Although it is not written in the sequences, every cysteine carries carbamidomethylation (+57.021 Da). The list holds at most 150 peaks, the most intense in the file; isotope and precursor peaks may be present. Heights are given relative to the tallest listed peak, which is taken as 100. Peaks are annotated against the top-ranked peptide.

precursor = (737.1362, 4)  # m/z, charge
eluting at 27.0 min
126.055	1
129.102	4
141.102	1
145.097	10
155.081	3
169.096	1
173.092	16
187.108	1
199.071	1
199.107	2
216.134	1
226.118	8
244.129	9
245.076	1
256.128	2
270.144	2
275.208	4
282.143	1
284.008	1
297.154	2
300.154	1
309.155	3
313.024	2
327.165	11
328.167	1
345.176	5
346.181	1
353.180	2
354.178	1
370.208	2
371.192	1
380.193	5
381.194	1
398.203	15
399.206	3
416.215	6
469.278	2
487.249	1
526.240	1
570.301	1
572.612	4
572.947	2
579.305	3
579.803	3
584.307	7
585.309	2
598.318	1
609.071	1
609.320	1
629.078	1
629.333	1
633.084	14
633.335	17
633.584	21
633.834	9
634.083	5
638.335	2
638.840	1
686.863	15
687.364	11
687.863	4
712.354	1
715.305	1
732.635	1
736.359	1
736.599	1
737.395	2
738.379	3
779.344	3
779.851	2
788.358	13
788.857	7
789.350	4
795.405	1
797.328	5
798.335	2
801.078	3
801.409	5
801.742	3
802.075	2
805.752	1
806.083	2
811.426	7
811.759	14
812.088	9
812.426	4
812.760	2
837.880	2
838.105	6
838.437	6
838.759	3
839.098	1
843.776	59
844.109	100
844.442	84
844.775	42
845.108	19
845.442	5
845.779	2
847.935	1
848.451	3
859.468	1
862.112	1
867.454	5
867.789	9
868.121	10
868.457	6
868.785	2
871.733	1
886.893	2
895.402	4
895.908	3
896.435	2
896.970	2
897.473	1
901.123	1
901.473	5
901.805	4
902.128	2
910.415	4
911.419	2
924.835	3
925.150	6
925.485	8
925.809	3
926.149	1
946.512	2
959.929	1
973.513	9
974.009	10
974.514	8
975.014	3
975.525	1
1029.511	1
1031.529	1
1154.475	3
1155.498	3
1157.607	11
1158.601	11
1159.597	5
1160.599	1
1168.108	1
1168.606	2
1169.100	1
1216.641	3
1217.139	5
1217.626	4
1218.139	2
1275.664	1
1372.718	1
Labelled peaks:
469.28,y4
859.47,y7 +SFR
946.51,y8 +S
1157.61,y10 +PN
579.31,y10 2+
1372.72,y12 +SK
686.86,y12 2+
973.51,y18 2+
1168.11,y22 2+
1216.64,y23 2+ +P
811.43,y23 3+
843.78,y24 3+ +P
867.45,y25 3+ +A
901.12,y26 3+ +T
173.09,b2 +TA
244.13,b3 +A
345.18,b4 +T
416.22,b5 +A
129.10,y1-H2O
570.30,y10-H2O 2+
155.08,b2-H2O
226.12,b3-H2O
327.17,b4-H2O
398.20,b5-H2O
145.10,a2
216.13,a3
732.64,p-NH3 4+
270.14,internal TAP
282.14,internal PPS
353.18,internal APPS
370.21,internal SKPG
487.25,internal PSSSK
584.31,internal PPSSSK
328.17,b4-H2O isotope
346.18,b4 isotope
399.21,b5-H2O isotope
579.80,y10 2+ isotope
585.31,internal PPSSSK isotope
687.36,y12 2+ isotope
687.86,y12 2+ 2nd isotope
811.76,y23 3+ isotope
812.09,y23 3+ 2nd isotope
812.43,y23 3+ 3rd isotope
844.11,y24 3+ isotope
844.44,y24 3+ 2nd isotope
844.78,y24 3+ 3rd isotope
867.79,y25 3+ isotope
868.12,y25 3+ 2nd isotope
868.46,y25 3+ 3rd isotope
974.01,y18 2+ isotope
974.51,y18 2+ 2nd isotope
975.01,y18 2+ 3rd isotope
1158.60,y10 isotope
1159.60,y10 2nd isotope
1160.60,y10 3rd isotope
1168.61,y22 2+ isotope
1169.10,y22 2+ 2nd isotope
1217.14,y23 2+ isotope
Interpretation: TAATAPPSSSKPGPPPQSKPNSSFRPPQK as its M+1 isotope
Estimated confidence: 75%
Next best: TAATAPPSSSKPGPPPQ(+0.98)SKPNSSFRPPQK (15%)
Either deamidation, or the instrument picked a heavier isotope.
Protein match: Serine/threonine-protein kinase PAK 6 (PAK6, Q9NQU5) | Location: 268-296 | Measured neutral mass: 2944.516 Da (M+1 peak)

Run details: Derived from Homo sapiens. Spectra were acquired by HCD fragmentation.